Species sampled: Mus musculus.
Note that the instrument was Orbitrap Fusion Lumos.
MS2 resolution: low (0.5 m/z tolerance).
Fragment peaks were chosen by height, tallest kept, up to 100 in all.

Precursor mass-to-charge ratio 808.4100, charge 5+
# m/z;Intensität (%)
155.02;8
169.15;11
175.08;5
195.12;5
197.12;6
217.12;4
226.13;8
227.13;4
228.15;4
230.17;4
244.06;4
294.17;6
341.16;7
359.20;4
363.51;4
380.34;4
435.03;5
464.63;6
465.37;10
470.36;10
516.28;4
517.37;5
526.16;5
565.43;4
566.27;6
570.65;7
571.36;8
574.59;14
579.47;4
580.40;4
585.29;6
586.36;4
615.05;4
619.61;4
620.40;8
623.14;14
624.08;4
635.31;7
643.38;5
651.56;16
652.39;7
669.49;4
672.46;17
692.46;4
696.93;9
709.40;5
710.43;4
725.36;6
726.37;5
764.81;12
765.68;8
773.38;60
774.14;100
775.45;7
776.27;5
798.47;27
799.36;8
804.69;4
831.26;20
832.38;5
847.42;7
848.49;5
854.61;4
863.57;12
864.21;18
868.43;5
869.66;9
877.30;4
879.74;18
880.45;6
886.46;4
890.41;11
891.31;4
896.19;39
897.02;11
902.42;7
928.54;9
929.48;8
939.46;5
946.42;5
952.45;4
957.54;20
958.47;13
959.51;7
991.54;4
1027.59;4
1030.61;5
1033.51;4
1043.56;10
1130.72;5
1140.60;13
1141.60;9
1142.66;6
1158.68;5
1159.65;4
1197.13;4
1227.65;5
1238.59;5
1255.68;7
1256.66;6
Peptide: no confident match
Neutral mass: 4037.014 Da